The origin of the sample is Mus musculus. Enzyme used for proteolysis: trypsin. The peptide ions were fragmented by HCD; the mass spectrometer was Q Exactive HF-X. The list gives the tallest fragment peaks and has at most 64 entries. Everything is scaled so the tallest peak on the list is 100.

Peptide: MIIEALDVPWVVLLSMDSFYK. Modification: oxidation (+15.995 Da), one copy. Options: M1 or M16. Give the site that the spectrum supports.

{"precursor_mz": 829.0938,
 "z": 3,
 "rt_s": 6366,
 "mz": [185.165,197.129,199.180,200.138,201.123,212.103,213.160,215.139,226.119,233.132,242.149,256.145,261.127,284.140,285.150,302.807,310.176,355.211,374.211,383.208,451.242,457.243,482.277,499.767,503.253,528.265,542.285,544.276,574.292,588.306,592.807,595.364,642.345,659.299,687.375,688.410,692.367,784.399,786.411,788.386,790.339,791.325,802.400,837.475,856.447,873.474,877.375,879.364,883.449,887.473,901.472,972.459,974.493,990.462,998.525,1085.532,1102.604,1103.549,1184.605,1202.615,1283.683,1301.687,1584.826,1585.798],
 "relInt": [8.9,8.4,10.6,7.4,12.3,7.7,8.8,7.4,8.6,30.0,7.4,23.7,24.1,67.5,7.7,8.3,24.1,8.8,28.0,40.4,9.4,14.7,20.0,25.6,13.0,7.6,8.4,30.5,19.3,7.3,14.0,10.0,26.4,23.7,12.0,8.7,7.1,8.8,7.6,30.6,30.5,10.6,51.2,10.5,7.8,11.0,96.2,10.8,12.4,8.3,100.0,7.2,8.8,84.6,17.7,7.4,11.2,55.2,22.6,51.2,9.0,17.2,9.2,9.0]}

The ions y7 at 877.375, b8 at 901.472 and y8 at 990.462 fit M1 and not M16. The answer is M1, corresponding to M[+15.9949]IIEALDVPWVVLLSMDSFYK.

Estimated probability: 99%
Peak identities: {"int VL-CO": 185.17, "b2-CH4SO": 197.13, "int LS": 201.12, "int VL": 213.16, "a2": 233.13, "int PW-CO": 256.15, "b2": 261.13, "int PW": 284.14, "y2": 310.18, "b3": 374.21, "int VPW": 383.21, "y3": 457.24, "int VPWV": 482.28, "b4": 503.25, "y4": 544.28, "b5": 574.29, "y10-H2O 2+": 592.81, "int PWVVL": 595.36, "y11-H2O 2+": 642.35, "y5": 659.30, "b6": 687.38, "b7-H2O": 784.40, "y6": 790.34, "b7": 802.40, "b8-CH4SO": 837.48, "a8": 873.47, "y7": 877.38, "b8-H2O": 883.45, "b8": 901.47, "y8-H2O": 972.46, "y8": 990.46, "b9": 998.53, "y9-H2O": 1085.53, "y9": 1103.55, "b10": 1184.61, "y10": 1202.62, "b11": 1283.68, "y11": 1301.69, "y13": 1584.83}